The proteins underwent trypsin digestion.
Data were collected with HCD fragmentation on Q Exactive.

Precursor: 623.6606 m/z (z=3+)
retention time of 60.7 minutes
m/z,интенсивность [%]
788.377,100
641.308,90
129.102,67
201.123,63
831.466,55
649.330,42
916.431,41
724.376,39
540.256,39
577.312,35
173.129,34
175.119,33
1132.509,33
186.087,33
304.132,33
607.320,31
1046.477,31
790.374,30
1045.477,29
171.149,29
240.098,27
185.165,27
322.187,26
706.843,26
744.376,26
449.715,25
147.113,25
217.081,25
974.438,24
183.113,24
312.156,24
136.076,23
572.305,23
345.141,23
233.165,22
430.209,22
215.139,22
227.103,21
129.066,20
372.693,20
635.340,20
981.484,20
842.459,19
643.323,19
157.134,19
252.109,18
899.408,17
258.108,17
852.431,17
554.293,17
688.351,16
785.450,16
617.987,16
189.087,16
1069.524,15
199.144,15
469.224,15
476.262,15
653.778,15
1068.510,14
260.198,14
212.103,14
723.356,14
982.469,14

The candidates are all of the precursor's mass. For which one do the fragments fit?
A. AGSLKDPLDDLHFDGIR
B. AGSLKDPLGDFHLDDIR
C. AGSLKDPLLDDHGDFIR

Which one? C, AGSLKDPLLDDHGDFIR.

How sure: almost certain
Assignments: y11++ (649.330) | y1+ (175.119) | y5+ (607.320) | y12++ (706.843) | y6+ (744.376) | y8+ (974.438) | b6+ (572.305) | y7++ (430.209) | b2+ (129.066) | y6++ (372.693) | b6-H2O+ (554.293)